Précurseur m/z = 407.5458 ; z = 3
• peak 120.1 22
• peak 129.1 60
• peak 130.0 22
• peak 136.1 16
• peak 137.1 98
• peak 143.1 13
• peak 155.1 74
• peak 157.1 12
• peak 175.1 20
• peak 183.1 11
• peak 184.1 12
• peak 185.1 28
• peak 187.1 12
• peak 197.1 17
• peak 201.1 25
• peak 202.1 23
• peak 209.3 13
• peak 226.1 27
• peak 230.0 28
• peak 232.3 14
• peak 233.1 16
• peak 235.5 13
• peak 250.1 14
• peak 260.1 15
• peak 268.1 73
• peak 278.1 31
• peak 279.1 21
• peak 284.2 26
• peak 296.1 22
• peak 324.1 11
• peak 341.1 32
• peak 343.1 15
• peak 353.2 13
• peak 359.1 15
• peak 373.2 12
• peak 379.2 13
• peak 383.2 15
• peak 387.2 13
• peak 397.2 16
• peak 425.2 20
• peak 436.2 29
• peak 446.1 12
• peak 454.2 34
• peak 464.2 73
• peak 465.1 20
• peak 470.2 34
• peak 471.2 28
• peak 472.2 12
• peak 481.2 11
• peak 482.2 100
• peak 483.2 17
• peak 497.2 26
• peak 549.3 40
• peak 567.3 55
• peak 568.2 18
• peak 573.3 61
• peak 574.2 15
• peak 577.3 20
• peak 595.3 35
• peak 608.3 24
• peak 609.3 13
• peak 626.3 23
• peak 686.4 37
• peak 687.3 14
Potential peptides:
1. ER[+10.0083]EGLENDLK[+8.0142]: confident, 99%
Modifications: a heavy SILAC label on R2 and a heavy SILAC label on K10; Calculated monoisotopic mass: 1219.6163 Da; Precursor mass error: -0.6 ppm; Share of listed intensity explained: 38%; Bonds covered: 8 of 9; Protein match: Programmed cell death 6-interacting protein (PDCD6IP, Q8WUM4); Residues: 565-574; Protein's organism: Homo sapiens; Precursor neutral mass: 1219.616 Da
Identified fragments: 137.1 is y1-H2O | 155.1 is y1 | 250.1 is y2-H2O | 268.1 is y2 | 278.1 is b2-H2O | 296.1 is b2 | 383.2 is y3 | 425.2 is b3 | 464.2 is b4-H2O | 482.2 is b4 | 483.2 is b4 13C | 497.2 is y4 | 577.3 is b5-H2O | 595.3 is b5 | 626.3 is y5

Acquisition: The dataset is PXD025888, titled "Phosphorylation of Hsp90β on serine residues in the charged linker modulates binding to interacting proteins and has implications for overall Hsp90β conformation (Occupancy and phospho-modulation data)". The biological source of the sample is Homo sapiens. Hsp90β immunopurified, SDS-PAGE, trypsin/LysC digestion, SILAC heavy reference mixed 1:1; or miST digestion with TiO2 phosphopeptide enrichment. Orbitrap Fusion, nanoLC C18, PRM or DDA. Note that the instrument was Orbitrap Fusion. Fragment m/z values are accurate only to about 0.5.